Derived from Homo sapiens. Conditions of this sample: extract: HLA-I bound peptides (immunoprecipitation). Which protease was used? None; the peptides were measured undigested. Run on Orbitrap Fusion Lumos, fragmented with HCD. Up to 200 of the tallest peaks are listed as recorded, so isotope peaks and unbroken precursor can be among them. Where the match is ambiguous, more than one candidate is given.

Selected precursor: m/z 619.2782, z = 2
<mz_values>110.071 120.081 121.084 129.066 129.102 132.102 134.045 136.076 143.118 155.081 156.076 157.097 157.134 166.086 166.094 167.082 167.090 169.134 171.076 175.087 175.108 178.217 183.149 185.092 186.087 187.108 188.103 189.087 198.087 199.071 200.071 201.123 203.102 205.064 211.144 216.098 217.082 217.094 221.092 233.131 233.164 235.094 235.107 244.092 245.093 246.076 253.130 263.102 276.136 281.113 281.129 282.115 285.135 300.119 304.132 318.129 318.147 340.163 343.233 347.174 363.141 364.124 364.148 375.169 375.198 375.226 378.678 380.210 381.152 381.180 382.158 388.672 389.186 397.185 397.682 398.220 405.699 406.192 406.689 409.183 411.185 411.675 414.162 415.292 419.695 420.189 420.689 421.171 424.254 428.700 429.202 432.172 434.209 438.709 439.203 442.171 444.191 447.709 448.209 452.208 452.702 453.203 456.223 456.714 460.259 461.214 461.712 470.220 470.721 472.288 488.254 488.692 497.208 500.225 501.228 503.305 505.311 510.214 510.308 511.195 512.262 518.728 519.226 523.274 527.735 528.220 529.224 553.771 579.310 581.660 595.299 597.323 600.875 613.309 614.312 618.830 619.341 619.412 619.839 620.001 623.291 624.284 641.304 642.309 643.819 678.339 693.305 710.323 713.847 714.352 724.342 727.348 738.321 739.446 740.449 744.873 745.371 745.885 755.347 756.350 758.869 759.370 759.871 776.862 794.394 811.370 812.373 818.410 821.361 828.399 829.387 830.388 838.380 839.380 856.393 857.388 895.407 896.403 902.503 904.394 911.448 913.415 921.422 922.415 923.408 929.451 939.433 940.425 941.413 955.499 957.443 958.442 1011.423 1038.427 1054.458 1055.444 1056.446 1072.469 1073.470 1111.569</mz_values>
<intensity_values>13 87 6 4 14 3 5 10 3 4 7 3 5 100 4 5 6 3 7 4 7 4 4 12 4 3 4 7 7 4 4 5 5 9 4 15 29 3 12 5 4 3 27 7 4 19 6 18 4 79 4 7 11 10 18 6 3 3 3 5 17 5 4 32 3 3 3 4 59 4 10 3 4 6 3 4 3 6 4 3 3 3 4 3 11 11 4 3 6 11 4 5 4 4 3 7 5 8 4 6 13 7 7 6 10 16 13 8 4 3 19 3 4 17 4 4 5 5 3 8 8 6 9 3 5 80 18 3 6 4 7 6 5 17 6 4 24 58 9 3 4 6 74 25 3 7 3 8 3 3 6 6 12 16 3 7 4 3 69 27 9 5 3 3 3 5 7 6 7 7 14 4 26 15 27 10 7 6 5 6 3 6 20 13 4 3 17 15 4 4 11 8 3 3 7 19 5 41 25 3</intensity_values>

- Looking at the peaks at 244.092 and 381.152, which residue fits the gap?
  Difference 137.060, in line with histidine (H) (residue mass 137.059).

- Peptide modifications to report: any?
  No.

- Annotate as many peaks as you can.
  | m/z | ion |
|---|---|
| 166.086 | y(1) |
| 281.113 | y(2) |
| 244.092 | b(2) |
| 381.152 | b(3) |
| 528.220 | b(4) |
| 641.304 | b(5) |
| 755.347 | b(6) |
| 856.393 | b(7) |
| 428.700 | b(7)^2 |
| 957.443 | b(8) |
| 1072.469 | b(9) |
| 263.102 | y(2)-18 |
| 364.148 | y(3)-18 |
| 693.305 | y(6)-17 |
| 363.141 | b(3)-18 |
| 364.124 | b(3)-17 |
| 510.214 | b(4)-18 |
| 511.195 | b(4)-17 |
| 623.291 | b(5)-18 |
| 624.284 | b(5)-17 |
| 738.321 | b(6)-17 |
| 838.380 | b(7)-18 |
| 419.695 | b(7)-18^2 |
| 420.189 | b(7)-17^2 |
| 939.433 | b(8)-18 |
| 470.220 | b(8)-18^2 |
| 1054.458 | b(9)-18 |
| 1055.444 | b(9)-17 |
| 527.735 | b(9)-18^2 |
| 216.098 | a(2) |
| 500.225 | a(4) |
| 613.309 | a(5) |
| 727.348 | a(6) |
| 828.399 | a(7) |
| 929.451 | a(8) |
| 175.108 | internal TT-28 |
| 185.092 | internal TT-18 |
| 189.087 | internal TD-28 |
| 199.071 | internal TD-18 |
| 203.102 | internal TT |
| 217.082 | internal TD |
| 285.135 | internal HF |
| 300.119 | internal TTD-18 |
| 318.129 | internal TTD |
| 398.220 | internal HFL |
| 432.172 | internal NTTD |
| 512.262 | internal HFLN |
| 110.071 | imm H |
| 120.081 | imm F |
| 121.084 | imm F 13C |
| 167.090 | y(1) 13C |
| 282.115 | y(2) 13C |
| 382.158 | b(3) 13C |
| 420.689 | b(7)-17^2 13C |
| 429.202 | b(7)^2 13C |
| 470.721 | b(8)-18^2 13C |
| 501.228 | a(4) 13C |
| 529.224 | b(4) 13C |
| 614.312 | a(5) 13C |
| 642.309 | b(5) 13C |
| 756.350 | b(6) 13C |
| 839.380 | b(7)-18 13C |
| 958.442 | b(8) 13C |
| 1056.446 | b(9)-17 13C |
| 1073.470 | b(9) 13C |

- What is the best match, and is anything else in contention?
  1. NEHFLNTTDF 99%

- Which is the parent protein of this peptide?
  Isocitrate dehydrogenase [NADP], mitochondrial (IDH2, P48735), residues 428 to 437.

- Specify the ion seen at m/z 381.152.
  m/z 381.152, ion b(3), the first 3 residues (NEH), charge 1+.

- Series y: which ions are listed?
  y1 and y2.